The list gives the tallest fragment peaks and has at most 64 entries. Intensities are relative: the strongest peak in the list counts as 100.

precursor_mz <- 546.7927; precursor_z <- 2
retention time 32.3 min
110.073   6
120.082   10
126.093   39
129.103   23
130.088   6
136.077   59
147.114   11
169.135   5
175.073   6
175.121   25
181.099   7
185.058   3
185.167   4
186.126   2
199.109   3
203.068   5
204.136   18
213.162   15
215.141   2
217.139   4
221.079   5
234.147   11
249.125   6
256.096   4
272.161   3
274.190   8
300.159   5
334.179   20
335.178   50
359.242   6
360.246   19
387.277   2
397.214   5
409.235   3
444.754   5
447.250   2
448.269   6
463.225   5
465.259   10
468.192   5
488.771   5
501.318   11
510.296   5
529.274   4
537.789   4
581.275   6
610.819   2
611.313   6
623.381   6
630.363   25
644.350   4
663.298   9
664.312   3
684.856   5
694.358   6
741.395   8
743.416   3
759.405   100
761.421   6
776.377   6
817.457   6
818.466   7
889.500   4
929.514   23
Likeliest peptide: YK[+42.0106]EENLVR
Match probability: 50%
Alternatives: [+42.0106]-YKEENLVR (prob. 45%)
Fragment assignments, taking the likeliest candidate: 175.121 [y1] | 274.190 [y2] | 387.277 [y3] | 501.318 [y4] | 630.363 [y5] | 759.405 [y6] | 929.514 [y7] | 465.259 [y7++] | 334.179 [b2] | 463.225 [b3] | 741.395 [y6-H2O] | 537.789 [precursor-H2O++] | 185.167 [internal LV-CO] | 213.162 [internal LV] | 272.161 [internal K[+42.0106]E-CO] | 300.159 [internal K[+42.0106]E] | 126.093 [immonium K(ac)-NH3] | 136.077 [immonium Y]

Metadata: The sample material stems from Homo sapiens. The digesting enzyme was trypsin. The technique used to fragment the peptides was HCD.